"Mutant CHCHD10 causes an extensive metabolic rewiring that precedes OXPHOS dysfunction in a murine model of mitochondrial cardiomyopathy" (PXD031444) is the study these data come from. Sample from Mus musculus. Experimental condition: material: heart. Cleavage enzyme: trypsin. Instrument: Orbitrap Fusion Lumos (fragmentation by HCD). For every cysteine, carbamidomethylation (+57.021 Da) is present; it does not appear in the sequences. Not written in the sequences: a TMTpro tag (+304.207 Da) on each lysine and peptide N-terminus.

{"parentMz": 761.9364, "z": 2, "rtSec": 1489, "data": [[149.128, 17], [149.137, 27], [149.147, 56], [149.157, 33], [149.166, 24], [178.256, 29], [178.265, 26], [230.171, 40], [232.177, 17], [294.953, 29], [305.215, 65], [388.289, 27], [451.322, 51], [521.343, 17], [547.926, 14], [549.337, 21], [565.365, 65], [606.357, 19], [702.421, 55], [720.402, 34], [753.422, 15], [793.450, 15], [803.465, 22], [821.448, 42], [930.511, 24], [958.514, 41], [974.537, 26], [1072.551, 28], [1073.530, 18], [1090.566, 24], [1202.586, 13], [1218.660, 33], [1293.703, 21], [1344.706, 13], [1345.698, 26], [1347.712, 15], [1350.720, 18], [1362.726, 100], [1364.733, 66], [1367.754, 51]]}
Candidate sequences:
1. PFGNTHNK, probability 0.99
Molecular formula: C56[13C]14H109N15[15N]4O18
Monoisotopic mass: 1521.8549 Da
Matched intensity: 42%
Cleavages seen: 6 of 7
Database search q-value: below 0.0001
Source protein: Creatine kinase M-type (Ckm, P07310)
Marked peaks: {"451.322": "y1", "565.365": "y2", "702.421": "y3", "803.465": "y4", "974.537": "y6", "549.337": "b2", "606.357": "b3", "720.402": "b4", "821.448": "b5", "958.514": "b6", "1072.551": "b7", "521.343": "a2", "793.450": "a5", "930.511": "a6", "753.422": "parent-NH3++", "305.215": "intact tag"}